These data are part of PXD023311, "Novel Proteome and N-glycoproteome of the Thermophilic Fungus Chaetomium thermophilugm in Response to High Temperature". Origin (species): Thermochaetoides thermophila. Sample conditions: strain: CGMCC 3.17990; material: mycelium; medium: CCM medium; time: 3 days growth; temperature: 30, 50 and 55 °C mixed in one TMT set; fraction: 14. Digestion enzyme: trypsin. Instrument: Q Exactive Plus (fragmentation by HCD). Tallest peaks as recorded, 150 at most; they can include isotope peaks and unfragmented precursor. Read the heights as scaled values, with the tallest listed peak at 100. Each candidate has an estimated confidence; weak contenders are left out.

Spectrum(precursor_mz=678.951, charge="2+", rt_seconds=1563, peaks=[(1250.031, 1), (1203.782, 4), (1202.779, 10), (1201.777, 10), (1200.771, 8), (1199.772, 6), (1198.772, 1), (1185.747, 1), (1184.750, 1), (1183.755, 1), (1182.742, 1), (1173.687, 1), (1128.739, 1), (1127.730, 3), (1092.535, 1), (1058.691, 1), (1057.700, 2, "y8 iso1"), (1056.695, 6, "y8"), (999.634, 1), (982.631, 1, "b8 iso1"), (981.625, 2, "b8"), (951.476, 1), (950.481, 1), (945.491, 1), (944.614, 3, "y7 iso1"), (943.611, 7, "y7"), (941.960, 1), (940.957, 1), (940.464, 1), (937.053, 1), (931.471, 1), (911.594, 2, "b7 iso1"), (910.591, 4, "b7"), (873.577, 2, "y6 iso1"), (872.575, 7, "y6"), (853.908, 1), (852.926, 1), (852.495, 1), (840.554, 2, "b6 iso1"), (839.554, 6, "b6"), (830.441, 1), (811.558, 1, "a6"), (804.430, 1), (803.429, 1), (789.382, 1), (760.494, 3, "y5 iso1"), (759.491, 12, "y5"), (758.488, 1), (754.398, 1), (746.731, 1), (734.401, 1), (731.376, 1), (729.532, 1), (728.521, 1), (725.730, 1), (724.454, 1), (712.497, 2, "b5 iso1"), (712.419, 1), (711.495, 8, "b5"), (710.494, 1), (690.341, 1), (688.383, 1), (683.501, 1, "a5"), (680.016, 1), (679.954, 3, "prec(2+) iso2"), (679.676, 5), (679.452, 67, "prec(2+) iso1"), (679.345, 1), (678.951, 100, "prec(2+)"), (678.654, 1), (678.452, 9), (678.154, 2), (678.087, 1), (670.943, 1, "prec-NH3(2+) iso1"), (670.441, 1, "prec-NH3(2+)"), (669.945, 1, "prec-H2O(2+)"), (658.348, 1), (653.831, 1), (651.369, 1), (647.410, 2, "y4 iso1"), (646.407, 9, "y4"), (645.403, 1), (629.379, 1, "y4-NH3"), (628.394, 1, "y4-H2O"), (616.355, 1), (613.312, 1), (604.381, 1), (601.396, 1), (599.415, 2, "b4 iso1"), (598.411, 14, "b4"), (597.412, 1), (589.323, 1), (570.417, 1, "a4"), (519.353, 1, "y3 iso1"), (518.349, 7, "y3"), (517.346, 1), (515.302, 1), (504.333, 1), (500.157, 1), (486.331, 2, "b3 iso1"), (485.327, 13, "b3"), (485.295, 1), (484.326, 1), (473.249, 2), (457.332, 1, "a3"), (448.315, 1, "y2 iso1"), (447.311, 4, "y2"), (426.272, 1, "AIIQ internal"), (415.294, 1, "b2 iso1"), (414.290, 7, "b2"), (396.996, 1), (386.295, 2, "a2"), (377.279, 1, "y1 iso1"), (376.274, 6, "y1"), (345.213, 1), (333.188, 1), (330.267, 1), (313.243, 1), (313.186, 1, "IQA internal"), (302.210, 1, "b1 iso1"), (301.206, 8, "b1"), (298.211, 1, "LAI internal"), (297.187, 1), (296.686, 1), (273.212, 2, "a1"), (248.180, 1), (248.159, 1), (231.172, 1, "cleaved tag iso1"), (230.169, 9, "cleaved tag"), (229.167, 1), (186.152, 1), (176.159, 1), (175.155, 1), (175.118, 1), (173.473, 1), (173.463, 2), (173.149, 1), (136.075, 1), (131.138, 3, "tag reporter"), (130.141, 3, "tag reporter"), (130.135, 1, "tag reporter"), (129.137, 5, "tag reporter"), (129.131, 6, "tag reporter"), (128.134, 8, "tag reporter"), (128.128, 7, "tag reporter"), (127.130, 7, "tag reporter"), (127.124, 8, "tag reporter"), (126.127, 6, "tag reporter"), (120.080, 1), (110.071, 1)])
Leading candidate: (tmt)-ALAIIQAAK(tmt)
Reliability: 0.99
PTMs: a TMT 6/10/11-plex tag on the N-terminus and a TMT 6/10/11-plex tag on K9; Molecular formula: C57[13C]8H115N13[15N]2O15; Calculated mass: 1355.8906 Da; Matched intensity: 80%; Bonds covered: 8 of 8; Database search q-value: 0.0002; Protein: Nucleolar protein 56 (CTHT_0018510, G0S2U4); Location: 251-259; Species: Chaetomium thermophilum; Neutral mass: 1355.887 Da; Order taken from the database: none
Likely also present: (tmt)-TEGVDVFDMRPLDASR (3+), giving y1 175.12, y3 333.19, y6 658.35, b5 731.38, b6 830.44, y8 945.49, b8 1092.54